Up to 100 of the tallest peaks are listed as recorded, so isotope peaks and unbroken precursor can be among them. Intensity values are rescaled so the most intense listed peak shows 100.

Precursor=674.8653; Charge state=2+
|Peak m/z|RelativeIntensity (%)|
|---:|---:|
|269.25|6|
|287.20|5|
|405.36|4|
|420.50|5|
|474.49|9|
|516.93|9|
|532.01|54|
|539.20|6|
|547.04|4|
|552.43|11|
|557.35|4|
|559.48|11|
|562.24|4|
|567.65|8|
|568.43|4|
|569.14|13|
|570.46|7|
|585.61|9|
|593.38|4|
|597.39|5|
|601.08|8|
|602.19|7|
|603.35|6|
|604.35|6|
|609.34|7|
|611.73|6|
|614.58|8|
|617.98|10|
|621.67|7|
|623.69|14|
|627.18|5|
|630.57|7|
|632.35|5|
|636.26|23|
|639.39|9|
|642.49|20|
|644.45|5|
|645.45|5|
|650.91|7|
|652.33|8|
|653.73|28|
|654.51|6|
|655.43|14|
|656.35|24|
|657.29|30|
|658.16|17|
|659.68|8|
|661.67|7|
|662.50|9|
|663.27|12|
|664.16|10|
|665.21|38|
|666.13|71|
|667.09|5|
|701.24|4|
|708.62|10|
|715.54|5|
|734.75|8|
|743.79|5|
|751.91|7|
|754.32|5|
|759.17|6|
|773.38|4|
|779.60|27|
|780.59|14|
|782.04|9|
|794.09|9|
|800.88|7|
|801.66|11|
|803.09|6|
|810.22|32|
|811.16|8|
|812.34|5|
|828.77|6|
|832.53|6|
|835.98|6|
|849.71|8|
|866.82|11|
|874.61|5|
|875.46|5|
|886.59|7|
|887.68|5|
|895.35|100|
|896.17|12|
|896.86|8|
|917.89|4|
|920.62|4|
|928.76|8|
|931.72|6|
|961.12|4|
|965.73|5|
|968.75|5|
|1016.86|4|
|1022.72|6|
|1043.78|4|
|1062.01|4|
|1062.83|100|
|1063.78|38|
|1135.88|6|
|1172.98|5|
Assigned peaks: y4 at 474.49, y5 +F at 621.67, y6 +S at 708.62, y7 +A at 779.60, y9 +SV at 965.73, y10 +P at 1062.83, y10++ at 532.01, y12++ +TA at 617.98, b4 at 287.20, b7 +PSV at 570.46, b10 +ASF at 875.46, b4-H2O at 269.25, b7-H2O at 552.43, b12-H2O at 1043.78, p-H2O++ at 666.13, y7 iso1 at 780.59, y10 iso1 at 1063.78
Peptide call: GGTAPSVASFSVLR
Conf.: 99%
Modified residues: none
Chemical formula: C59H97N17O19
Calculated mass: 1347.7147 Da
Backbone bonds with an ion: 7 of 13
Measured neutral mass: 1347.716 Da
Order taken from the database: T3-A4, S6-V7, S11-R14

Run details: The material is from Selaginella moellendorffii. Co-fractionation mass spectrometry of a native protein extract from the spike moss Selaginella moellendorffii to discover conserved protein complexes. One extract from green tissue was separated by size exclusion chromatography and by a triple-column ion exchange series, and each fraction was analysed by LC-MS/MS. Conditions of this sample: run type: fraction series; material: green tissue; extract: native protein extract, size exclusion chromatography; fraction: SEC fraction 03. Protein cleavage by trypsin. MS/MS acquired on Orbitrap Fusion Lumos. Expect fragment mass errors of up to 0.5 m/z.